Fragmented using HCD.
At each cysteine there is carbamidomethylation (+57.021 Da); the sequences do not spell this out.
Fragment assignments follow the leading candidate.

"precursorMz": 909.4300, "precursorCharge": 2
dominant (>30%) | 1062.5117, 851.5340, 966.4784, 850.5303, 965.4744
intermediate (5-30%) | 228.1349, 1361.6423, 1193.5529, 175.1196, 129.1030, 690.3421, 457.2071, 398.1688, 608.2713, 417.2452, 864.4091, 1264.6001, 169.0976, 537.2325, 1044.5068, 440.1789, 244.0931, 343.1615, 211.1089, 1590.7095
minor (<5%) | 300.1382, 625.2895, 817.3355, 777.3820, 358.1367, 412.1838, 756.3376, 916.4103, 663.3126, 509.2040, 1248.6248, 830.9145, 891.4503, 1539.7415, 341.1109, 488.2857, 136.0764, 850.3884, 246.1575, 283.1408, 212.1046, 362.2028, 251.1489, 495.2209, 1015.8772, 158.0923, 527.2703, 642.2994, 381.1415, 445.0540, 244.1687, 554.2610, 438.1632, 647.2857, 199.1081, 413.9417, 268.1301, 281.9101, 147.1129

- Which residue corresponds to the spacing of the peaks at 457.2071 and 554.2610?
  The residue matching the gap of 97.0539 is proline (P), residue mass 97.0528.

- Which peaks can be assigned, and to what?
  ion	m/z
y1-18	129.1030
y1	147.1129
internal PA	169.0976
internal PT	199.1081
b2-17	211.1089
internal NP	212.1046
b2	228.1349
internal QD	244.0931
internal NPA	283.1408
internal PAM	300.1382
b3	343.1615
internal QDN	358.1367
internal DNPA	398.1688
y4	417.2452
b4-17	440.1789
b4	457.2071
b5-17	537.2325
b5	554.2610
b6-17	608.2713
b6	625.2895
y7	690.3421
b7	756.3376
y8	777.3820
y9	864.4091
y11-18	1044.5068
y11	1062.5117
y12	1193.5529
y13	1264.6001
y14	1361.6423
y16	1590.7095

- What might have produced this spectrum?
  1. VQDNPAMPTSSGSEGNVK: 0.99

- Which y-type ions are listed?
  y1, y4, y7, y8, y9, y11, y12, y13, y14 and y16.

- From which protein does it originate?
  Caspase-1 (CASP1, P29466), residues 117 to 134.

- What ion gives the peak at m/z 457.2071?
  The peak at m/z 457.2071 comes from b4, that is, the first 4 residues (VQDN), charge 1+.